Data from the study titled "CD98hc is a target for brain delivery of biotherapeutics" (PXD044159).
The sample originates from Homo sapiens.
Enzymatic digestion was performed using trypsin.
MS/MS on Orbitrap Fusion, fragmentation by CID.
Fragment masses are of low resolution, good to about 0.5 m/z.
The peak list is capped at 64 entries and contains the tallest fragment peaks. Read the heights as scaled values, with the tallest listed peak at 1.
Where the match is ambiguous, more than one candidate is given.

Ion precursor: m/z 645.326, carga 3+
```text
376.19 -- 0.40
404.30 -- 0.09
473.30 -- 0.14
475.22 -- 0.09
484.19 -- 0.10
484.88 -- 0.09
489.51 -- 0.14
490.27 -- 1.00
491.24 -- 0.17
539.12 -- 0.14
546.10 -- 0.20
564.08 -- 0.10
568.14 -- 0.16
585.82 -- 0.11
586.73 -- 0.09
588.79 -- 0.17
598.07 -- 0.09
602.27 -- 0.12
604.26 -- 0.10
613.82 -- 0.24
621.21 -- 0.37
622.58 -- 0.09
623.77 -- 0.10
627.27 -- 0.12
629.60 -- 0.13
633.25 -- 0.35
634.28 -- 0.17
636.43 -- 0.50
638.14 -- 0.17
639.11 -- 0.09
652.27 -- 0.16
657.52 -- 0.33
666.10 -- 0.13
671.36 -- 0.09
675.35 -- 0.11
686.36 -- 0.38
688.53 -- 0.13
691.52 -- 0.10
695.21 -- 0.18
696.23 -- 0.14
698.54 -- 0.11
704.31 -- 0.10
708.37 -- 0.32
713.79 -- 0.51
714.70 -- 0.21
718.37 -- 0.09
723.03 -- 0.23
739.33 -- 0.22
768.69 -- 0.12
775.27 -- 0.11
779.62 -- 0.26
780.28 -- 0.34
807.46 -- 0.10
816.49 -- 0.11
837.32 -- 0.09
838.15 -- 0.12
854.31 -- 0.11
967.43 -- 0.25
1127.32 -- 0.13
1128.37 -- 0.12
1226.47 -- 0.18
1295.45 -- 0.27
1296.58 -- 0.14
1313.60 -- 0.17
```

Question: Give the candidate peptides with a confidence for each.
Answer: FLDYLSDLC[Carbamidomethyl]VSMNK[TMT6plex]
Est. probability: 0.99

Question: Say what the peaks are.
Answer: 376.19 (y_1 or b_3), 404.30 (y_5++), 484.19 (b_8++ or y_6++), 490.27 (y_2), 491.24 (y_2 M+1), 539.12 (b_4), 604.26 (y_3-NH3), 613.82 (b_10++), 621.21 (y_3), 652.27 (b_5), 657.52 (b_11++), 698.54 (y_10++), 708.37 (y_4), 713.79 (b_12-H2O++), 723.03 (b_12++), 739.33 (b_6), 780.28 (b_13++ or y_11++), 807.46 (y_5), 837.32 (y_12++), 854.31 (b_7), 967.43 (y_6 or b_8), 1226.47 (b_10), 1313.60 (b_11)